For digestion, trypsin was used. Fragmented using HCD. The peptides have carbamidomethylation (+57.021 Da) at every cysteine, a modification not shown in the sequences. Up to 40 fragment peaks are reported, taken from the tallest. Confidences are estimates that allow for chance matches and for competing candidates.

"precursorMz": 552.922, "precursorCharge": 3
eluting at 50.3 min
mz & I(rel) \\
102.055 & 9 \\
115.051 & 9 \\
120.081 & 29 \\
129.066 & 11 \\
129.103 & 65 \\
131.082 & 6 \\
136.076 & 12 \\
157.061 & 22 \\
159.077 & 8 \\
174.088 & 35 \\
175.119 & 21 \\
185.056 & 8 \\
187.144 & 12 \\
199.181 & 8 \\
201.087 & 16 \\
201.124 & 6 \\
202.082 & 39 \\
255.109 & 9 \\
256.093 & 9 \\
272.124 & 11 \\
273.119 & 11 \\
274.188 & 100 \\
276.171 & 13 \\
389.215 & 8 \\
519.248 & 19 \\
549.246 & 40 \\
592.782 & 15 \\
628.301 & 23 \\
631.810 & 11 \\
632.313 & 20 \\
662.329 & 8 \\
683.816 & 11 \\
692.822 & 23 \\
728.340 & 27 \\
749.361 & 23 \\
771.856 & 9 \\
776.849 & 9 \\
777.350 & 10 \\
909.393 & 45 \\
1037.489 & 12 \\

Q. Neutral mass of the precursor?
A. First m/z − 1.00728, then × 3: 1655.744 Da.

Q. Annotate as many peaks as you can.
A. 175.119 -> y1 +R; 274.188 -> y2 +V; 389.215 -> y3 +D; 549.246 -> y4 +C; 662.329 -> y5 +I; 749.361 -> y6 +S; 909.393 -> y7 +C; 1037.489 -> y8 +K; 519.248 -> y8^2; 592.782 -> y9^2 +F; 628.301 -> y10^2 +A; 692.822 -> y11^2 +E; 728.340 -> y12^2 +A; 771.856 -> y13^2 +S; 202.082 -> b2 +NS; 273.119 -> b3 +A; 683.816 -> y11-18^2; 185.056 -> b2-17; 255.109 -> b3-18; 256.093 -> b3-17; 174.088 -> a2; 131.082 -> SA-28 internal; 159.077 -> SA internal; 201.087 -> AE internal; 201.124 -> SI internal; 272.124 -> AEA internal; 276.171 -> FK internal; 102.055 -> imm E; 120.081 -> imm F

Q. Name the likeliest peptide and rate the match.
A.
1. NSAEAFKCSICDVR: high

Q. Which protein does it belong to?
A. RING1 and YY1-binding protein (RYBP, Q8N488), residues 34 to 47.

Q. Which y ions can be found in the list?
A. y1, y2, y3, y4, y5, y6, y7, y8, y9, y10, y11, y12 and y13.

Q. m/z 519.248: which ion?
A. m/z 519.248: y8^2, the last 8 residues (KCSICDVR), charge 2+.